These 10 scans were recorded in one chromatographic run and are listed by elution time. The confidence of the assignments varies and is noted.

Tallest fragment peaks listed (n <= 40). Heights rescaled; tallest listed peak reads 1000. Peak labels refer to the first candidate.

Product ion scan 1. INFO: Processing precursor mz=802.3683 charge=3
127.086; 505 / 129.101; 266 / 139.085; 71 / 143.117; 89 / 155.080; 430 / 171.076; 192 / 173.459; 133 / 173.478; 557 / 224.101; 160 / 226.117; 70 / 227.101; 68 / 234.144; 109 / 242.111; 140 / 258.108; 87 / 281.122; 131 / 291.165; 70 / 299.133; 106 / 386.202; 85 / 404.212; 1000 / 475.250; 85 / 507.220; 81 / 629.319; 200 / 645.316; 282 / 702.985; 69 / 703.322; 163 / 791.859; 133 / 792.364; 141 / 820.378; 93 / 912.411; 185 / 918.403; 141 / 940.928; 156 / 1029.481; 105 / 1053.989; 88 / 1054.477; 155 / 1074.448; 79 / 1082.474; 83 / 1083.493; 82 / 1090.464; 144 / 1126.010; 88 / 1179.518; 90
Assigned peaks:
ion	m/z
y2	234.144
y3	291.165
y23 2+	1053.989
y24 2+	1082.474
y25 2+	1126.010
b2	155.080
b3	242.111
b4	299.133
b10	792.364
y1-H2O	129.101
b3-H2O	224.101
b4-H2O	281.122
b6-NH3	507.220
a2	127.086
int. PGA	226.117
Likeliest peptide: GPSGPQGPGGPPGPKGNS[+79.9663]GEPGAPGSK (weak)

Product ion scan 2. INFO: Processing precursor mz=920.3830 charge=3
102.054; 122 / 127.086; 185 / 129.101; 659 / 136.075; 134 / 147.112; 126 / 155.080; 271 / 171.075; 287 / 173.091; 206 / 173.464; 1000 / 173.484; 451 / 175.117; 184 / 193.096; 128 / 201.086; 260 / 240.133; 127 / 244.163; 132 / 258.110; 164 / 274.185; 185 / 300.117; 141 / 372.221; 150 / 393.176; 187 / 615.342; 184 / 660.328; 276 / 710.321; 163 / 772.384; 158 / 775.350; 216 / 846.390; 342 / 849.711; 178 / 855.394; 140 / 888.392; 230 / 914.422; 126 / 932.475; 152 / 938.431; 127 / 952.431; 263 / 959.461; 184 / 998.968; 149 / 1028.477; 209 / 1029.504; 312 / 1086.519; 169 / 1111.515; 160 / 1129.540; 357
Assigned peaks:
ion	m/z
y1	175.117
y2	274.185
y5	660.328
y6	775.350
y7	846.390
y8	959.461
b2	201.086
b3	258.110
y10-H3PO4	1129.540
a2	173.091
imm. E	102.054
imm. Y	136.075
Likeliest peptide: AEGYEKTDDVS[+79.9663]EKTS[+79.9663]LADQEEVR (weak); or AEGY[+79.9663]EKTDDVSEKTS[+79.9663]LADQEEVR (very weak); or AEGYEKT[+79.9663]DDVSEKTS[+79.9663]LADQEEVR (very weak)
Same sequence; the site is what is uncertain.

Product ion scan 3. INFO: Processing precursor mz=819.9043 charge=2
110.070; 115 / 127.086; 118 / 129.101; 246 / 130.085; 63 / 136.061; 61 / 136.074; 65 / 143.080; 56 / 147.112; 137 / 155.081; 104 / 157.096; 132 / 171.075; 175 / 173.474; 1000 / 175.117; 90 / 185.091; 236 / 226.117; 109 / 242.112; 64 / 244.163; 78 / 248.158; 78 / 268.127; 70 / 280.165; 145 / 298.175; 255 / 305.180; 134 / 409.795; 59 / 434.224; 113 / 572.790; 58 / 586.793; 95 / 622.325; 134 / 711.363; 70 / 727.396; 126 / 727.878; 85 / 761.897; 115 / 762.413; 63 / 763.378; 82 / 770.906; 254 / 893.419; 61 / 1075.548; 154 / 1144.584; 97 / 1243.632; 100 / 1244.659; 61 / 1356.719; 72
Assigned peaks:
ion	m/z
y1	147.112
y2	248.158
y3	305.180
y4	434.224
y7	763.378
y10	1075.548
b2	185.091
b3	298.175
y1-H2O	129.101
y1-NH3	130.085
y11-H3PO4	1144.584
y11-H3PO4 2+	572.790
y12-H3PO4	1243.632
y12-H3PO4 2+	622.325
y13-H3PO4	1356.719
y14-H3PO4 2+	727.396
b3-H2O	280.165
a2	157.096
p-H3PO4 2+	770.906
Likeliest peptide: SPLVS[+79.9663]PSKSLEEGTK (very strong)

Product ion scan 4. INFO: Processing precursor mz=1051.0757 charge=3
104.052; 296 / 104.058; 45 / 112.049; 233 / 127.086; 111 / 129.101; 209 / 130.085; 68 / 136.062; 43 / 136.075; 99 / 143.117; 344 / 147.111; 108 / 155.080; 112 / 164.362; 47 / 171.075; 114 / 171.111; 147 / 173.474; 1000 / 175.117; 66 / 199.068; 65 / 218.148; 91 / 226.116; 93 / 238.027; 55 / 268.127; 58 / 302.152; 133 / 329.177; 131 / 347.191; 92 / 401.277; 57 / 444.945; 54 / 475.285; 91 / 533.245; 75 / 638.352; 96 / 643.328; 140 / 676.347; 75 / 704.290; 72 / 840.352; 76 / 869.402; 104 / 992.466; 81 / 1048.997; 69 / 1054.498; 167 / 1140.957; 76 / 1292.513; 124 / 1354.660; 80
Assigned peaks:
ion	m/z
y1	147.111
y2	218.148
y3	347.191
y4	475.285
y5	638.352
b2	171.111
b3	302.152
b7	643.328
b11	1054.498
y1-H2O	129.101
y1-NH3	130.085
y3-H2O	329.177
a2	143.117
imm. M	104.052
imm. Y	136.075
Likeliest peptide: GLMAGGRPEGQYS[+79.9663]EDEDTDT[+79.9663]DEYKEAK (very weak); or GLMAGGRPEGQYS[+79.9663]EDEDT[+79.9663]DTDEYKEAK (very weak); or GLMAGGRPEGQYSEDEDT[+79.9663]DT[+79.9663]DEYKEAK (very weak); or GLMAGGRPEGQY[+79.9663]S[+79.9663]EDEDTDTDEYKEAK (very weak)
Same sequence; the site is what is uncertain.

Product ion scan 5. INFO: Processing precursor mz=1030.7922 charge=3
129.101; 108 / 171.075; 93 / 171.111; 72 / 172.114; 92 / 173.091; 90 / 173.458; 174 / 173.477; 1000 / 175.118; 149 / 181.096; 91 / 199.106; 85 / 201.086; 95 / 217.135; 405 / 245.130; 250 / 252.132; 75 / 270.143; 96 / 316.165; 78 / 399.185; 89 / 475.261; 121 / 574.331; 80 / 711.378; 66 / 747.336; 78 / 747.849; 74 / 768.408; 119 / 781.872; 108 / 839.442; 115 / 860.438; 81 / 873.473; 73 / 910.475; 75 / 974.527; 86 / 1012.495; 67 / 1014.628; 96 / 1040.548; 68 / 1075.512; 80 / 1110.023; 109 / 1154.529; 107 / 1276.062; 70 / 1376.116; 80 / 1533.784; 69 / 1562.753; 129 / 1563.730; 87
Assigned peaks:
ion	m/z
y1	175.118
y4	475.261
y5	574.331
y6	711.378
y7	768.408
y8	839.442
y9	910.475
y11	1154.529
y15-H3PO4	1562.753
y15-H3PO4 2+	781.872
b2-H2O	171.075
int. PTA-H2O	252.132
int. PTA	270.143
int. PTAE	399.185
Likeliest peptide: STPTAEAEEAGIGDTPS[+79.9663]LEDEAAGHVTQAR (weak); or ST[+79.9663]PTAEAEEAGIGDTPSLEDEAAGHVTQAR (very weak); or S[+79.9663]TPTAEAEEAGIGDTPSLEDEAAGHVTQAR (very weak)
Same sequence; the site is what is uncertain.

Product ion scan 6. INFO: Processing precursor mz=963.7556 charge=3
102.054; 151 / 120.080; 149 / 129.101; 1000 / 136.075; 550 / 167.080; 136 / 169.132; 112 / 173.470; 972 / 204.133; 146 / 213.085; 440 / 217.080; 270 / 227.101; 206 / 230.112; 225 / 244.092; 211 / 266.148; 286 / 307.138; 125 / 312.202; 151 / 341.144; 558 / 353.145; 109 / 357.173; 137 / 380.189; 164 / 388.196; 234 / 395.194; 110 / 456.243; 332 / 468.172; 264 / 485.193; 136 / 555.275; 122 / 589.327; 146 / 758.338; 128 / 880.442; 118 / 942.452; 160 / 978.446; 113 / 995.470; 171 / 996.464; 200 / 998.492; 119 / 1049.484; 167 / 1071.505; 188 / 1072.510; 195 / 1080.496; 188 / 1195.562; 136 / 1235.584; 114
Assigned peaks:
ion	m/z
y2	204.133
y5	589.327
y8	995.470
b4	353.145
b5	468.172
y1-H2O	129.101
y8-NH3	978.446
imm. E	102.054
imm. Y	136.075
y8 isotope	996.464
Likeliest peptide: [-17.0265]-QGSPDQVS[+79.9663]PVSEMTSTSLYQDKQEGK (very weak); or [-17.0265]-QGSPDQVSPVSEMTSTS[+79.9663]LYQDKQEGK (very weak); or [-17.0265]-QGSPDQVSPVSEMTS[+79.9663]TSLYQDKQEGK (very weak); or [-17.0265]-QGSPDQVSPVSEMTST[+79.9663]SLYQDKQEGK (very weak)
Same sequence; the site is what is uncertain.

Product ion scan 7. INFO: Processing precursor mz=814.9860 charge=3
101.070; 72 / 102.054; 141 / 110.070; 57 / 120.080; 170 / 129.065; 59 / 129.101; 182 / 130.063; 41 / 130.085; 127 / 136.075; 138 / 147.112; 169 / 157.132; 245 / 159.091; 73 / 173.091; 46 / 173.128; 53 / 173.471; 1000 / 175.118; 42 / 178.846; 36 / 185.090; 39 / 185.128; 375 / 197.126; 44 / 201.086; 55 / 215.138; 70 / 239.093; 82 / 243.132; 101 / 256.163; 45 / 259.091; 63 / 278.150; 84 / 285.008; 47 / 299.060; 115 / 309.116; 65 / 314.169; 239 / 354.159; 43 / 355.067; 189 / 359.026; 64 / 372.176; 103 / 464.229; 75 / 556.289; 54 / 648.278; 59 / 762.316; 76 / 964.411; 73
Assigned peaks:
ion	m/z
y1	147.112
y2	278.150
y3	464.229
b2	185.128
b3	314.169
b5	556.289
y1-H2O	129.101
y1-NH3	130.085
y5-H3PO4	648.278
y6-H3PO4	762.316
y8-H3PO4	964.411
a2	157.132
int. ELE	372.176
imm. Q	101.070
imm. E	102.054
imm. W	159.091
Likeliest peptide: IAELEEEQS[+79.9663]QGSTTNS[+79.9663]DWMK (weak); or IAELEEEQSQGS[+79.9663]TTNS[+79.9663]DWMK (very weak)
Same sequence; the site is what is uncertain.

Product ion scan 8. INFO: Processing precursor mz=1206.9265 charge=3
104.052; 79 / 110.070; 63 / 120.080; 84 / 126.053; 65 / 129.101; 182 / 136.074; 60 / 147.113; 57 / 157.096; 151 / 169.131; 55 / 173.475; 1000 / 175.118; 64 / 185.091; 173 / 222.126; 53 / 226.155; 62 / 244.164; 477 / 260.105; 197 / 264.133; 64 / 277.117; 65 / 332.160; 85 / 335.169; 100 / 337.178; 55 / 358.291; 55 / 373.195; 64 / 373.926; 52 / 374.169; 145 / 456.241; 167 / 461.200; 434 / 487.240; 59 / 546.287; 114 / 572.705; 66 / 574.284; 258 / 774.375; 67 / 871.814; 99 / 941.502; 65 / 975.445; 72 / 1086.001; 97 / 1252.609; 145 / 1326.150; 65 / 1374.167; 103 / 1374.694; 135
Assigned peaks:
ion	m/z
y1	147.113
y2	244.164
y4	456.241
b2	185.091
b3	332.160
b4	461.200
b5	574.284
y1-H2O	129.101
y2-H2O	226.155
y27-H3PO4 2+	1374.167
a2	157.096
a5	546.287
int. PFE	374.169
imm. M	104.052
imm. F	120.080
Likeliest peptide: SPFEIISPPASPPEMVGQRVPSAPGQES[+79.9663]PIPDPK (weak); or SPFEIISPPAS[+79.9663]PPEMVGQRVPSAPGQESPIPDPK (very weak)
Same sequence; the site is what is uncertain.

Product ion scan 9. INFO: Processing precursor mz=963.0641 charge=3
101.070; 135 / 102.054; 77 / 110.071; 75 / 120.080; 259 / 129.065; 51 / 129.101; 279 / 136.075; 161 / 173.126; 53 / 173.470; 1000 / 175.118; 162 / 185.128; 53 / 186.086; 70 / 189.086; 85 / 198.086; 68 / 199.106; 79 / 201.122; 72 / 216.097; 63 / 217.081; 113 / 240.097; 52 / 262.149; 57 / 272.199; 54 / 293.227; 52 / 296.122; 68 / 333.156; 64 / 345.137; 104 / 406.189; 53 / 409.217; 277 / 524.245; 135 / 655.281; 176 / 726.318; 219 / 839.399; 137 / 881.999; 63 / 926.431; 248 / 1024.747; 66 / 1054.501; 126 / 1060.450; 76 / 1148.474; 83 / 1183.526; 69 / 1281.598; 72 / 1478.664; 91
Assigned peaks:
ion	m/z
y1	175.118
y2	262.149
y3	409.217
y4	524.245
y5	655.281
y6	726.318
y7	839.399
y8	926.431
y9	1054.501
y10	1183.526
b2	217.081
b3	345.137
y13-H3PO4	1478.664
a2	189.086
int. SI-CO	173.126
int. LA	185.128
int. GQ	186.086
int. QS-H2O	198.086
int. SI	201.122
int. QS	216.097
imm. Q	101.070
imm. E	102.054
imm. F	120.080
Likeliest peptide: SEQSSMSIEFGQES[+79.9663]PEQSLAMDFSR (moderate); or SEQS[+79.9663]SMSIEFGQESPEQSLAMDFSR (very weak); or SEQSS[+79.9663]MSIEFGQESPEQSLAMDFSR (very weak); or SEQSSMS[+79.9663]IEFGQESPEQSLAMDFSR (very weak)
Same sequence; the site is what is uncertain.

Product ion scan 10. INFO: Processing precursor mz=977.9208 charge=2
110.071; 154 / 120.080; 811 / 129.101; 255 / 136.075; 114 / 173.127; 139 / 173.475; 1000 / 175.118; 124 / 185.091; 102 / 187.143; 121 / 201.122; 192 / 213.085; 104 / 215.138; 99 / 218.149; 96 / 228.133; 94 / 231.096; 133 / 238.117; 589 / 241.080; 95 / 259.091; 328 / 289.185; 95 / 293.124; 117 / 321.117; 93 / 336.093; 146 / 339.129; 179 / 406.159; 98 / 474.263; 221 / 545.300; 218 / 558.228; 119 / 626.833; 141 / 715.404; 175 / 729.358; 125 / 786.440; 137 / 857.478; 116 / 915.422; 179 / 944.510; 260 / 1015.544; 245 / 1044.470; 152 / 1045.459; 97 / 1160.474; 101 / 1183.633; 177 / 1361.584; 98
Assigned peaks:
ion	m/z
y2	218.149
y3	289.185
y5	474.263
y6	545.300
y8	715.404
y9	786.440
y10	857.478
y11	944.510
y12	1015.544
y14	1183.633
y1-H2O	129.101
y2-NH3	201.122
y15-H3PO4 2+	626.833
b4-H3PO4	339.129
int. S[+79.9663]AP	336.093
Likeliest peptide: [-17.0265]-QSS[+79.9663]APAS[+79.9663]PAASAAGLAGQAAK (weak); or [-17.0265]-QS[+79.9663]SAPAS[+79.9663]PAASAAGLAGQAAK (weak)
Same sequence; the site is what is uncertain.

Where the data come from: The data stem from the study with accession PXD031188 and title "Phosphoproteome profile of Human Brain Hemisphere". The sample was sourced from Homo sapiens. Tissue lysis with protease/phosphatase inhibitors, DTT/iodoacetamide, trypsin digestion, desalting, TiO2 phosphopeptide enrichment; label-free LC-MS/MS on Orbitrap Fusion, MaxQuant analysis. The sample: material: brain, frontal cortex; hemisphere: right; extract: TiO2 phosphopeptide enrichment. Enzymatic digestion was performed using trypsin. Tandem mass spectra were obtained on Orbitrap Fusion by means of HCD fragmentation.